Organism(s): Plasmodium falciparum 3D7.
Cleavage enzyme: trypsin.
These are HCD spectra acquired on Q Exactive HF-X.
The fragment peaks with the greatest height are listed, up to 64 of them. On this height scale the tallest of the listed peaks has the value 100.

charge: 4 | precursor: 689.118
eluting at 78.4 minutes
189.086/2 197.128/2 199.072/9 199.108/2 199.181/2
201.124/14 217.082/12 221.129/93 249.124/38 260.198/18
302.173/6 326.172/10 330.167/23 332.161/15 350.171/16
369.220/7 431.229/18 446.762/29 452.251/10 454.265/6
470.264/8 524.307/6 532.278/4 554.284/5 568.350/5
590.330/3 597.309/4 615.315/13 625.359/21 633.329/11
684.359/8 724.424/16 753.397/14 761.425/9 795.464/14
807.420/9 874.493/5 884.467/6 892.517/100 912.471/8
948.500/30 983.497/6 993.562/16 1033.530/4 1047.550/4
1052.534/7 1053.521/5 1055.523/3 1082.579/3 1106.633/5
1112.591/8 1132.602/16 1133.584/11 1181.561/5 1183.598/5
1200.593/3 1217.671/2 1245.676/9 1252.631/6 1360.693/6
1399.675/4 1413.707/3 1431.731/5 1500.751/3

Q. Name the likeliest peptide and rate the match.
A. TFTVTEKPEVIDASELTPAVTTYKL
P(correct): 99%

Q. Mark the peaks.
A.
189.086 → int SE-CO
199.072 → int SE-H2O
199.108 → int TP
201.124 → int TV
217.082 → int SE
221.129 → a2+
249.124 → b2+
260.198 → y2+
302.173 → int TVT
326.172 → int PEV
330.167 → int VTE
332.161 → b3-H2O+
350.171 → b3+
431.229 → b4-H2O+
446.762 → y8++
454.265 → int KPEV
470.264 → int PAVTT
524.307 → y4+
532.278 → b5-H2O+
554.284 → int PEVID
625.359 → y5+
633.329 → int PAVTTY
724.424 → y6+
795.464 → y7+
807.420 → b7+
874.493 → y8-H2O+
892.517 → y8+
993.562 → y9+
1033.530 → b9+
1106.633 → y10+
1132.602 → b10+
1217.671 → y11-H2O+
1245.676 → b11+
1360.693 → b12+
1431.731 → b13+
1500.751 → b14-H2O+